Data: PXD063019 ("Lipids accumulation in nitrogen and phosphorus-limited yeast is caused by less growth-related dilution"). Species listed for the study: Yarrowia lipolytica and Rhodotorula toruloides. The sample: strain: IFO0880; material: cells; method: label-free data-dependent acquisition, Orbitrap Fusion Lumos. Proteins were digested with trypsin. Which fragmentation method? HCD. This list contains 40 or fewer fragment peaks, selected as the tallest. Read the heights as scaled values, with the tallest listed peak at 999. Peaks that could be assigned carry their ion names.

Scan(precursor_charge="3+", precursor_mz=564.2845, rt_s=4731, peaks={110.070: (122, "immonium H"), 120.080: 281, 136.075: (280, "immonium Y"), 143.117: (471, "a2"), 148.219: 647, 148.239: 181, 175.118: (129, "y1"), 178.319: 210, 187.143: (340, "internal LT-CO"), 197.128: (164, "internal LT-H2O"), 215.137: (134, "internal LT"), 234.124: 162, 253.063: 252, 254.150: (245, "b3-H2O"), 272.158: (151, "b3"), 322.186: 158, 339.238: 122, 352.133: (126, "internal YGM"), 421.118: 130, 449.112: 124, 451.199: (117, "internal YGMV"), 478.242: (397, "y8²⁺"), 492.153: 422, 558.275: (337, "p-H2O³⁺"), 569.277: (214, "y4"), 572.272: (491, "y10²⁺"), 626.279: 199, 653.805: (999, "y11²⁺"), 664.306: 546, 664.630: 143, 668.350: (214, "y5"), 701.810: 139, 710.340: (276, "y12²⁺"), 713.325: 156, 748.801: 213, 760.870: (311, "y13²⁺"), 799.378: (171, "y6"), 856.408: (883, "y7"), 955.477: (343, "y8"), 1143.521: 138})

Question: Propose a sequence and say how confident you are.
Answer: GLTIYGMVGMVEQHR
Est. probability: 99%

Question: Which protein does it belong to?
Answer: Uncharacterized protein (AAT19DRAFT_15954, A0A2T0A5A1, Rhodotorula toruloides), residues 23 to 37 (other genes whose proteins hold it: 1).

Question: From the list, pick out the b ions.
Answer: b3.

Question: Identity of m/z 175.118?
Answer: At m/z 175.118: y1, corresponding to the last residue (R), charge 1+.

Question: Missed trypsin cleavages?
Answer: None.